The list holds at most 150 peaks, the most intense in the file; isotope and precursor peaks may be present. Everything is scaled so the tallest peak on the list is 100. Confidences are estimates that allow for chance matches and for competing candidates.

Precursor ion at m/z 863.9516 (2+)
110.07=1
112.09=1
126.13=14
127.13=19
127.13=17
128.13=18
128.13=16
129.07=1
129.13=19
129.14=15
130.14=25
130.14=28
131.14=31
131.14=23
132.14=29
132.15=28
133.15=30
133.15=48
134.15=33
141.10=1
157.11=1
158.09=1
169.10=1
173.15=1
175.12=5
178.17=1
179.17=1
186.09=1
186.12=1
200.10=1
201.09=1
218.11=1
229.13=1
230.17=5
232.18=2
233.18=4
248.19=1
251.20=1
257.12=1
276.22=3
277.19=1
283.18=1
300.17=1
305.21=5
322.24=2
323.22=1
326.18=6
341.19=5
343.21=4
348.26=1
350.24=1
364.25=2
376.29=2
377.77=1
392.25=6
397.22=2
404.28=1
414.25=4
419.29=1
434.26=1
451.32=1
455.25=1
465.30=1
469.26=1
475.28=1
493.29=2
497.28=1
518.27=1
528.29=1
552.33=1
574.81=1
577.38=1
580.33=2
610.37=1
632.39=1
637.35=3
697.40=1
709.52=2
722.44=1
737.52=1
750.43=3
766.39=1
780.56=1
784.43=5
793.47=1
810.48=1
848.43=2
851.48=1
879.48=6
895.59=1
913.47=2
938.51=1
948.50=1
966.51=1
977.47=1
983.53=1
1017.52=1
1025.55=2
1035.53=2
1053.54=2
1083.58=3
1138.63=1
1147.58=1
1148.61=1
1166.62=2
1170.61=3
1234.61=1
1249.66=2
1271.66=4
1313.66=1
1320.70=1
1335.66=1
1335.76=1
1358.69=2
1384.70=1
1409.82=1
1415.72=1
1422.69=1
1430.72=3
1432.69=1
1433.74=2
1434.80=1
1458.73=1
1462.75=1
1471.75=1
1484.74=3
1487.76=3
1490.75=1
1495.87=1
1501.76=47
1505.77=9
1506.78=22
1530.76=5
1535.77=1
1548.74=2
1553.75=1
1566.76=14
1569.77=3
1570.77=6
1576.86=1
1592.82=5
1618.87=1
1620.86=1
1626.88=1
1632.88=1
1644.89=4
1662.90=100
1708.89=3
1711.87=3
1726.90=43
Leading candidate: [+304.2071]-STSGLESSLM[+15.9949]APAR - high, 90%
Modifications: a TMTpro tag on the N-terminus and oxidation on M10 | Precursor error: -0.3 ppm | Intensity explained: 63% | Backbone bonds with an ion: 12 of 13 | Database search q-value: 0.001 | From protein: Nascent polypeptide-associated complex subunit alpha isoform X1 (NACA, A0A9F2KTL9) | Residues: 392-405 | Taxon: Python bivittatus | Residues whose order the peaks leave open: P12-A13
Assigned peaks: Imm-R-NH3 112.09, reporter ion 126.13, reporter ion 127.13, reporter ion 127.13, reporter ion 128.13, reporter ion 128.13, reporter ion 129.13, reporter ion 129.14, reporter ion 130.14, reporter ion 130.14, reporter ion 131.14, reporter ion 131.14, reporter ion 132.14, reporter ion 132.15, reporter ion 133.15, reporter ion 133.15, reporter ion 134.15, y(1)-H2O+ 157.11, y(1)-NH3+ 158.09, y(1)+ 175.12, y(2)-NH3+ 229.13, intact tag 305.21, y(3)-NH3+ 326.18, y(3)+ 343.21, a(1)+ 364.25, b(1)+ 392.25, y(4)-NH3+ 397.22, y(4)+ 414.25, a(2)+ 465.30, b(2)-H2O+ 475.28, b(2)+ 493.29, y(5)-CH4SO+ 497.28, a(3)+ 552.33, b(3)+ 580.33, y(6)-CH4SO+ 610.37, b(4)+ 637.35, y(7)-CH4SO+ 697.40, a(5)+ 722.44, b(5)+ 750.43, y(8)-CH4SO+ 784.43, y(8)+ 848.43, a(6)+ 851.48, b(6)+ 879.48, y(9)-CH4SO+ 913.47, a(7)+ 938.51, b(7)-H2O+ 948.50, b(7)+ 966.51, y(9)+ 977.47, a(8)+ 1025.55, b(8)-H2O+ 1035.53, b(8)+ 1053.54, y(11)-CH4SO+ 1083.58, a(9)+ 1138.63, y(11)+ 1147.58, b(9)-H2O+ 1148.61, b(9)+ 1166.62, y(12)-CH4SO+ 1170.61, y(12)+ 1234.61, b(10)-CH4SO+ 1249.66, y(13)-CH4SO+ 1271.66, b(10)+ 1313.66, b(11)-CH4SO+ 1320.70, y(13)+ 1335.66, b(11)+ 1384.70, precursor+ 1726.90

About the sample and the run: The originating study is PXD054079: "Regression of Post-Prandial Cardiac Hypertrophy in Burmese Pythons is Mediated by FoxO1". Organism(s): Python bivittatus. Recorded for this sample: material: heart ventricle tissue; mixed: pooled feeding timepoints (TMT multiplex). The peptides result from digestion with trypsin. The experiment used Q Exactive HF-X as its mass spectrometer. Fragment m/z values are singly charged equivalents where a charge could be assigned, and as recorded otherwise.